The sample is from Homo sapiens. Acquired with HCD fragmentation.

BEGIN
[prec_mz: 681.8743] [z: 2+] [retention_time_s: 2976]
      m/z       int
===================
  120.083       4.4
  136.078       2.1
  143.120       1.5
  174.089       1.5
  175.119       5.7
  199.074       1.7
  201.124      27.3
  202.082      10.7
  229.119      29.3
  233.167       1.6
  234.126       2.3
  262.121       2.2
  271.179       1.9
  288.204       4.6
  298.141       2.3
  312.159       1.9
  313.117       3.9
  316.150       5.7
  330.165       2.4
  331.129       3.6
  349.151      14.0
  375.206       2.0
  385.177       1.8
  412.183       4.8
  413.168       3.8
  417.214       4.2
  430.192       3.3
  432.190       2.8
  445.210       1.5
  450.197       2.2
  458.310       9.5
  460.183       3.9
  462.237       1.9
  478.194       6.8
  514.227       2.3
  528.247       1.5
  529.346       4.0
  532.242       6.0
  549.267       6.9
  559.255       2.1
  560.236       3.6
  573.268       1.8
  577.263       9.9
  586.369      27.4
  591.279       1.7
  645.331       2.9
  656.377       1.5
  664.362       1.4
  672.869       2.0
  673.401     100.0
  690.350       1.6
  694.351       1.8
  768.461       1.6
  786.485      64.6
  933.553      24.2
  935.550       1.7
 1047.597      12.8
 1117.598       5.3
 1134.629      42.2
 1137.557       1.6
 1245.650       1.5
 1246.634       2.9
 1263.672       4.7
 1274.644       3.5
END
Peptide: VESNFISGAGILR - 99%
Mods: none
Formula: C60H99N17O19
Calculated monoisotopic mass: 1361.7303 Da
Bonds covered: 11 of 12
Protein: Tropomodulin-1 (TMOD1, P28289)
Position in protein: 259-271
Species: Homo sapiens
Precursor neutral mass: 1361.734 Da
Assigned peaks: 120.083: F immonium, 174.089: internal SN-CO, 175.119: y1, 201.124: a2, 202.082: internal SN, 229.119: b2, 234.126: internal NF-CO, 262.121: internal NF, 271.179: y2-NH3, 288.204: y2, 298.141: b3-H2O, 316.150: b3, 349.151: internal SNF, 375.206: internal NFI, 412.183: b4-H2O, 413.168: b4-NH3, 430.192: b4, 458.310: y4, 462.237: internal SNFI, 478.194: internal ESNF, 529.346: y5, 549.267: a5, 559.255: b5-H2O, 560.236: b5-NH3, 577.263: b5, 586.369: y6, 656.377: y7-NH3, 672.869: precursor-H2O++, 673.401: y7, 690.350: b6, 786.485: y8, 933.553: y9, 1047.597: y10, 1117.598: y11-NH3, 1134.629: y11, 1245.650: y12-H2O, 1246.634: y12-NH3, 1263.672: y12